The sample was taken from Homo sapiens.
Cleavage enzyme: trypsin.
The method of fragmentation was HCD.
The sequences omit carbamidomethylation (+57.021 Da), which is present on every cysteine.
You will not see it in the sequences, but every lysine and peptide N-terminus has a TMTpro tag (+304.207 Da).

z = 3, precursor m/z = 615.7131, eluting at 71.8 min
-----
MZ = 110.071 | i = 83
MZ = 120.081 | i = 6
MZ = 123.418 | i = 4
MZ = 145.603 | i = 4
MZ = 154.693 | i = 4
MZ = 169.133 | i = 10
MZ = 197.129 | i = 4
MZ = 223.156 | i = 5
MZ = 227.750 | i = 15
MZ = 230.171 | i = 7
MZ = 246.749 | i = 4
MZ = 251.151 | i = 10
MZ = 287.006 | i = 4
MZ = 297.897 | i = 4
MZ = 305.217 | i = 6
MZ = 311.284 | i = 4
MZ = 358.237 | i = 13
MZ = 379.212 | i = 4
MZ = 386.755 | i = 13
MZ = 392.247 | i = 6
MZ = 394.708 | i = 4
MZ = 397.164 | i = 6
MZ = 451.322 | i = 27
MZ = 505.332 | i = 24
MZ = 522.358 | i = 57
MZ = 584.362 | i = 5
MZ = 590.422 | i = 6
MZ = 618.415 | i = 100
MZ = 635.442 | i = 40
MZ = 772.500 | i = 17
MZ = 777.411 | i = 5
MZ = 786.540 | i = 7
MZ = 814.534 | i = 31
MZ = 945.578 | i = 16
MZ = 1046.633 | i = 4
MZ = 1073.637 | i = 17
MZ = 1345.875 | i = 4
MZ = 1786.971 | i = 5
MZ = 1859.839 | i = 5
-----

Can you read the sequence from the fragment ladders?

Precursor at m/z 615.7131 and 3+, hence neutral mass 1844.117 Da.

Take water plus a proton (19.018) as the start and read the y series from the C-terminus:
y1 451.322: +432.304 = K(+304.21)
y2 522.358: +71.036 = A
y3 635.442: +113.084 = L/I
y4 772.500: +137.058 = H
What is left from the last y ion to MH+: 1072.62 = residues not identified by this step

Take a proton (1.007) as the start and read the b series from the N-terminus:
b1 392.247: +391.240 = S with the terminal +304.21
b2 505.332: +113.085 = L/I
b3 618.415: +113.083 = L/I
b5 814.534: +196.119 = a mass that would fit P + V
b6 945.578: +131.044 = M
b7 1073.637: +128.059 = Q

What the steps support is SLL(196.119 Da)MQHLAK; they leave the rest open. Leu and Ile weigh the same, so both are written L.

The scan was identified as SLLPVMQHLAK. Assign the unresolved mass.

Gap 196.119 -> PV (196.121)
Whole peptide: calculated 1844.120 Da, measured 1844.117.

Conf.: very high, 99%
Assigned peaks:
110.071,immonium H
169.133,internal-PV-CO
197.129,internal-PV
223.156,internal-HL-CO
251.151,internal-HL
305.217,whole tag
379.212,internal-QHL
386.755,y4 2+
392.247,b1
397.164,internal-MQH
451.322,y1
505.332,b2
522.358,y2
590.422,a3
618.415,b3
635.442,y3
772.500,y4
786.540,a5
814.534,b5
945.578,b6
1073.637,b7